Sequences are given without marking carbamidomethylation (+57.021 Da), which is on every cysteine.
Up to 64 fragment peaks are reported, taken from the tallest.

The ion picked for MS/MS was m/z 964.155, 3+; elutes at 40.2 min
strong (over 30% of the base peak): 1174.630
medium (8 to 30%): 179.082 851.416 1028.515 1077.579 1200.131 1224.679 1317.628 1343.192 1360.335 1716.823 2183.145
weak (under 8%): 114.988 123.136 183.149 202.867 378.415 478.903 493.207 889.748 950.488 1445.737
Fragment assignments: y7 (851.416); y9 (1077.579); y10 (1174.630); b4 (493.207); b11 (1317.628); b15 (1716.823); a1 (179.082); parent²⁺ (1445.737)
Match: [Carbamyl]-YTNANTPDRLQQASLPLLSNTNCKK - long shot, 35%; or something else - likely, 65%
Measured neutral mass: 2889.443 Da

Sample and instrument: The study develops a visible light-driven photocatalytic conversion of tetrazoles into nitrile imines that react with carboxylic acids in water, used to label carboxylic acid residues in proteins. Purified model proteins (bovine serum albumin, aldolase, chymotrypsinogen, glutathione S-transferase) and a control versus probe-treated sample were analysed by mass spectrometry to identify labelled sites. Protein cleavage by trypsin. Frag. method: HCD.